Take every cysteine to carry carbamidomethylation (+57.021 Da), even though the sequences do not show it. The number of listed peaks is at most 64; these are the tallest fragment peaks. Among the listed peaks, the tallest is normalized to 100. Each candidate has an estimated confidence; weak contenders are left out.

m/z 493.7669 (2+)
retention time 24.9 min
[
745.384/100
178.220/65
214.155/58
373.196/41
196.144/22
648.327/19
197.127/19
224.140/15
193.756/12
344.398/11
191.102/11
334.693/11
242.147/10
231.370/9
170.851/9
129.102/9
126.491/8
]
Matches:
* QLPSDGK(gg)K, probability 85%
From protein: ATP-binding cassette sub-family C member 4 (ABCC4, O15439); Protein positions: 401-408; Measured neutral mass: 985.519 Da; Order not fixed by the main ion series: Q1-L2, S4-K8
Peaks accounted for: 129.102 y1-18, 214.155 a2, 224.140 b2-18, 242.147 b2, 373.196 y6^2+, 648.327 y5, 745.384 y6

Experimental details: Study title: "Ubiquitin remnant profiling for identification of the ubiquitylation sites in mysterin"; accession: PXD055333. Sample source (organism): Homo sapiens. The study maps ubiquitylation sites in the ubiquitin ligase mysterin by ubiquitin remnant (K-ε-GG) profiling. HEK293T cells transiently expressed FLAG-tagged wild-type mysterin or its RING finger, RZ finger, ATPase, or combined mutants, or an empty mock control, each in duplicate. Sample details: strain: HEK293T; material: cells; genotype: mysterin ATPase mutant (K2426A/K2775A) overexpression; extract: K-ε-GG ubiquitin remnant peptide enrichment. The protease used was trypsin. MS/MS on Orbitrap Fusion Lumos, fragmentation by HCD.